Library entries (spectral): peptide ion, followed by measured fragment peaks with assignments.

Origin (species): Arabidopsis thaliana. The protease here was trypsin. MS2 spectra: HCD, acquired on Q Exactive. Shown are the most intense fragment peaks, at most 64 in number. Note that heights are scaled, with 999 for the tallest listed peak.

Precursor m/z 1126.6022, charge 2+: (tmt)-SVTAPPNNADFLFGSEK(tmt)
173.447 202
173.466 61
175.156 42
230.170 468 cleaved tag
289.206 52 a1
317.202 288 b1
376.276 242 y1
388.275 143 a2
398.258 60 b2-H2O
416.271 345 b2
423.198 46 internal-PPNN
473.293 102
489.324 69 a3
494.234 62 internal-PPNNA
499.304 98 b3-H2O
505.320 63 y2
512.211 40 internal-PNNAD
516.327 69
517.317 835 b3
542.357 35
544.329 87
560.359 286 a4
570.345 226 b4-H2O
574.227 34
574.336 36 y3-H2O
588.355 999 b4
592.349 125 y3
609.263 161 internal-PPNNAD
649.369 276 y4
685.405 95 b5
784.410 47 y12²⁺
789.924 36
796.440 323 y5
832.928 475 y13²⁺
833.427 603 y13²⁺ 13C
869.413 61
902.497 52
909.531 179 y6
910.523 68
937.986 64
948.973 55
949.989 35
988.494 45
1010.549 44 b8
1056.590 303 y7
1109.060 36
1117.601 58 precursor-H2O²⁺
1118.106 111 precursor-H2O²⁺ 13C
1118.590 112
1171.608 130 y8
1196.611 84 b10
1197.592 59
1242.654 71 y9
1290.603 35
1343.681 35 b11
1356.680 76 y10
1357.740 37
1457.749 41
1470.727 45 y11
1510.711 36
1567.792 100 y12
1568.788 107 y12 13C
1664.861 205 y13
1927.963 34
Confidence in the match: 99%